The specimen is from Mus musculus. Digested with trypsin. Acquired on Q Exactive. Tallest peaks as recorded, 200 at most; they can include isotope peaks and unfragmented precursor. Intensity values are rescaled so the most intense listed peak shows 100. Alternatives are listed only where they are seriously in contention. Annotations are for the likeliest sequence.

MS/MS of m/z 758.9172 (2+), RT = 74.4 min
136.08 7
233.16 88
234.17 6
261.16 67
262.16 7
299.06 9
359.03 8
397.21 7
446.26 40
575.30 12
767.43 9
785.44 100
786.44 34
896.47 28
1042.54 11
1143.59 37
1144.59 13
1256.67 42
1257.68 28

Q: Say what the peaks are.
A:
  446.26 y4
  575.30 y5 +E
  785.44 y7 +PL
  1042.54 y9 +EQ
  1143.59 y10 +T
  1256.67 y11 +L
  261.16 b2 +IF
  767.43 y7-H2O
  896.47 y8-NH3
  233.16 a2
  397.21 int. PLEG
  234.17 a2 M+1
  262.16 b2 M+1
  786.44 y7 M+1
  1144.59 y10 M+1
  1257.68 y11 M+1

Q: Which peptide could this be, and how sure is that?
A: IFLTEQPLEGLEK, 99%

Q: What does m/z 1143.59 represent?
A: The ion y10 accounts for m/z 1143.59: the last 10 residues (TEQPLEGLEK), charge 1+.

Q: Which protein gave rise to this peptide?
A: Dystrophin (Dmd, P11531), residues 2864 to 2876.

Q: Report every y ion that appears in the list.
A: y4, y5, y7, y9, y10 and y11.